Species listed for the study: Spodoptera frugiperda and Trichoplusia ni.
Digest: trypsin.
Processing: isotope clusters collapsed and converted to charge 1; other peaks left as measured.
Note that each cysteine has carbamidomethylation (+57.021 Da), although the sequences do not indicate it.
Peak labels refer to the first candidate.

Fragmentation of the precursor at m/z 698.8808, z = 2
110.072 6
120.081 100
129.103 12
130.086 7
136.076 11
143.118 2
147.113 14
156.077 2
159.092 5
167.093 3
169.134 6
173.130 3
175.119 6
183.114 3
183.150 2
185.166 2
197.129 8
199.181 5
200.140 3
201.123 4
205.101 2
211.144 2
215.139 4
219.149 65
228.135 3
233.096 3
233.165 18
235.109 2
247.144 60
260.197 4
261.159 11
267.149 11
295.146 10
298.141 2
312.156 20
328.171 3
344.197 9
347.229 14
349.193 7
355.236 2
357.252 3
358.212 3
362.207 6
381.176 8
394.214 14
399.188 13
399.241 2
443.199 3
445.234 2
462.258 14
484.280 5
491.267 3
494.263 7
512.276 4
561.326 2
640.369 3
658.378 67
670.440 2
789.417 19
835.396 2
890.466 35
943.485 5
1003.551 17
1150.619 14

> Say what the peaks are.
147.11 [y1] | 260.20 [y2] | 347.23 [y3] | 462.26 [y4] | 561.33 [y5] | 658.38 [y6] | 789.42 [y7] | 890.47 [y8] | 1003.55 [y9] | 1150.62 [y10] | 247.14 [b2] | 394.21 [b3] | 129.10 [y1-H2O] | 130.09 [y1-NH3] | 445.23 [y4-NH3] | 640.37 [y6-H2O] | 219.15 [a2] | 169.13 [int PV-CO] | 173.13 [int SI-CO] | 183.11 [int SI-H2O] | 197.13 [int PV] | 201.12 [int SI] | 205.10 [int TM-CO] | 215.14 [int LT] | 233.10 [int TM] | 233.17 [int FL-CO] | 261.16 [int FL] | 267.15 [int FF-CO] | 295.15 [int FF] | 312.16 [int PVD] | 328.17 [int MPV] | 344.20 [int FLT-H2O] | 362.21 [int FLT] | 399.19 [int PVDS] | 443.20 [int MPVD] | 512.28 [int PVDSI] | 120.08 [immonium F]

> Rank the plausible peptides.
VFFLTMPVDSIK (prob. 99%)